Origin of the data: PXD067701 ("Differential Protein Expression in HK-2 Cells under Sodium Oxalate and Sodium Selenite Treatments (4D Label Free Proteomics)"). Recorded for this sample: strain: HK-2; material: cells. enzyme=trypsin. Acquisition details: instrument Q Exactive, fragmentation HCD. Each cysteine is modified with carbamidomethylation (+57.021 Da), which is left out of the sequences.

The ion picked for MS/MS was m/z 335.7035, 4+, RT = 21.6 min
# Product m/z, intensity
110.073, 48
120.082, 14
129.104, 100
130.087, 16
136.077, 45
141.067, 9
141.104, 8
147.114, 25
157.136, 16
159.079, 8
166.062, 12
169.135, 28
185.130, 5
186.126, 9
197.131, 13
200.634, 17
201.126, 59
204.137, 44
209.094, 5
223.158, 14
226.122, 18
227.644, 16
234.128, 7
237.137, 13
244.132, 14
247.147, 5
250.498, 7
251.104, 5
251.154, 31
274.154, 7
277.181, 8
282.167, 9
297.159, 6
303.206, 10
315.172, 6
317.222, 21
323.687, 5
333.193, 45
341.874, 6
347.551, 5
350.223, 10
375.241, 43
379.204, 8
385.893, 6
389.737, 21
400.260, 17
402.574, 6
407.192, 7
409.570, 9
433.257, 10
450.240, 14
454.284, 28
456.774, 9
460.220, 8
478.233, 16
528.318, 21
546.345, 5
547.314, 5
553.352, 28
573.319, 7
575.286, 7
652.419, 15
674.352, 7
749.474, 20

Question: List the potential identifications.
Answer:
1. LADKYPVVHIGK, firm

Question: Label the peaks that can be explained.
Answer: 110.073 = H immonium, 129.104 = y1-H2O, 130.087 = y1-NH3, 136.077 = Y immonium, 147.114 = y1, 157.136 = a2, 185.130 = b2, 186.126 = y2-H2O, 204.137 = y2, 227.644 = y4 2+, 250.498 = y7 3+, 277.181 = y5 2+, 315.172 = internal ADK, 317.222 = y3, 347.551 = y9 3+, 350.223 = internal VHI, 375.241 = y7 2+, 385.893 = y10 3+, 409.570 = y11 3+, 454.284 = y4, 456.774 = y8 2+, 478.233 = internal ADKY, 546.345 = internal PVVHI, 553.352 = y5, 652.419 = y6, 749.474 = y7

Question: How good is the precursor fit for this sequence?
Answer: The calculated m/z equals 335.6988; accordingly, the error equals +14.1 ppm.

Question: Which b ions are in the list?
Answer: b2.

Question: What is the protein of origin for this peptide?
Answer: Procollagen-lysine,2-oxoglutarate 5-dioxygenase 2 (PLOD2, O00469), residues 150 to 161.

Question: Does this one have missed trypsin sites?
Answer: Cleavage was missed after K4, for a total of 1.